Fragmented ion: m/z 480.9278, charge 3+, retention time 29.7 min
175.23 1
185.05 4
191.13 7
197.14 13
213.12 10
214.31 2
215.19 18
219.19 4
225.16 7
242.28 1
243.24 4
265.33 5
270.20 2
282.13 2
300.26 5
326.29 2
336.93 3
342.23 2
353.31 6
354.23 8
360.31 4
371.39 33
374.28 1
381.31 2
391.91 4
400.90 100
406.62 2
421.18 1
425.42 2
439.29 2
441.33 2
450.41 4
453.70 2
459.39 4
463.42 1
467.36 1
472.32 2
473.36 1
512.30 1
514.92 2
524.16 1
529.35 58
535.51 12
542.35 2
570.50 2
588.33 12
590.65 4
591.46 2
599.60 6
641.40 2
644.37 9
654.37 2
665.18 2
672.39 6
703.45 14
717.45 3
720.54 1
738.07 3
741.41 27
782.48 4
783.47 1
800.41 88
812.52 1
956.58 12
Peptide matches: {"EIEIGVPDEVGRK": "firm, 99%"}
PTMs: none; Calculated monoisotopic mass: 1439.7620 Da; Precursor error: -0.3 ppm; Neutral mass: 1439.762 Da; Order not fixed by the main ion series: E1-I2, G11-K13
Labelled peaks:
a2: 215.19
b2-H2O: 225.16
b2: 243.24
b3-H2O: 354.23
y3: 360.31
y7-H2O^2: 391.91
y7^2: 400.90
y8^2: 450.41
y4: 459.39
y10^2: 535.51
y5: 588.33
b6: 641.40
y6: 703.45
y7-H2O: 782.48
y7-H2O+i: 783.47
y7: 800.41
y9: 956.58

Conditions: Conditions of this sample: run type: fraction series; organism: Candidatus Nanohaloarchaeum antarcticus with Halorubrum lacusprofundi (enrichment co-culture); material: cells (whole cell protein extract); extract: SDS-PAGE gel slice, in-gel trypsin digest; fraction: gel slice 95-175 kDa. The sample was digested using trypsin. Data were collected on Orbitrap Fusion Lumos. Fragment tolerance: 0.5 m/z.